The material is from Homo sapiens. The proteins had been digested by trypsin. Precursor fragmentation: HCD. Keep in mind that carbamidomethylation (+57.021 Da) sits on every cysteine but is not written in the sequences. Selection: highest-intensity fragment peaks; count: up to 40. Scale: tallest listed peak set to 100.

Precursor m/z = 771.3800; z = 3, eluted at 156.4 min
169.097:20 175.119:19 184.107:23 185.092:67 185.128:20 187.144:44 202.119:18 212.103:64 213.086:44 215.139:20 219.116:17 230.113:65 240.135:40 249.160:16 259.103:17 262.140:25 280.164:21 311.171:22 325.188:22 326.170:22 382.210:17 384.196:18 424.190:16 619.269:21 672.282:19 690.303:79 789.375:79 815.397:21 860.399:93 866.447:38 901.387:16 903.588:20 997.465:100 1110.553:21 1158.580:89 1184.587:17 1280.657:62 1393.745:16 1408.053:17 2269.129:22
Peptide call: QTIGNSCGTIGLIHAVANN[+0.9840]QDK, 30%; else QTIGNSCGTIGLIHAVANNQ[+0.9840]DK, 30%; else QTIGNSCGTIGLIHAVAN[+0.9840]NQDK, 30%
The fragments leave the site open.
Measured neutral mass: 2311.118 Da
Fragment annotation for the leading candidate:
169.097 20 unknown
175.119 19 unknown
184.107 23 unknown
185.092 67 unknown
185.128 20 unknown
187.144 44 int(TI-28)
202.119 18 a2
212.103 64 b2-18
213.086 44 b2-17
215.139 20 int(TI)
219.116 17 unknown
230.113 65 b2
240.135 40 unknown
249.160 16 unknown
259.103 17 int(GNS)
262.140 25 y2
280.164 21 unknown
311.171 22 unknown
325.188 22 b3-18
326.170 22 b3-17
382.210 17 b4-18
384.196 18 unknown
424.190 16 unknown
619.269 21 y5
672.282 19 unknown
690.303 79 y6
789.375 79 y7
815.397 21 unknown
860.399 93 y8
866.447 38 unknown
901.387 16 b9-18
903.588 20 unknown
997.465 100 y9
1110.553 21 y10
1158.580 89 unknown
1184.587 17 b12-18
1280.657 62 y12
1393.745 16 y13
1408.053 17 unknown
2269.129 22 unknown